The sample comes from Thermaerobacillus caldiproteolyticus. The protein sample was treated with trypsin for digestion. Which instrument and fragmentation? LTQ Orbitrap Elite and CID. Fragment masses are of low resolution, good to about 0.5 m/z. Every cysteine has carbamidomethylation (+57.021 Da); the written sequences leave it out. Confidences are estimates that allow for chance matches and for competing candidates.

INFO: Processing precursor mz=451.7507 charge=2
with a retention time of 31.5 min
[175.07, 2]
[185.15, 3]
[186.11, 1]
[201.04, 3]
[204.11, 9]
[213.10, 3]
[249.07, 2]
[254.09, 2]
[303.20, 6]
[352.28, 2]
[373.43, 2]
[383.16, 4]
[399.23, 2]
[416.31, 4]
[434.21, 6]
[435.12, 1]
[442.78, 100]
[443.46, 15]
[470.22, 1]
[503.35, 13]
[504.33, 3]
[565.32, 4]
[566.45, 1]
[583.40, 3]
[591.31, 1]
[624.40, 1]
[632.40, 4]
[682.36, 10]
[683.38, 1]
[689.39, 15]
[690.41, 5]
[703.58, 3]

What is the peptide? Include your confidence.
QAAESLVGK (firm, 99%)

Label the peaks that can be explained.
204.11 -> y2, 254.09 -> b3-NH3, 303.20 -> y3, 352.28 -> y7²⁺, 383.16 -> b4-NH3, 416.31 -> y4, 442.78 -> p-H2O²⁺, 503.35 -> y5, 504.33 -> y5 M+1, 583.40 -> b6-NH3, 632.40 -> y6, 682.36 -> b7-NH3, 683.38 -> b7-NH3 M+1

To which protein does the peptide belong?
Putative ABC transport system substrate-binding protein (HNR31_001954, A0A7W0BY26), residues 218 to 226; number of other genes with the same peptide: 1.

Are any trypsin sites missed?
None present.

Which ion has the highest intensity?
You are looking at p-H2O²⁺ at m/z 442.78, which corresponds to the whole peptide after loss of water.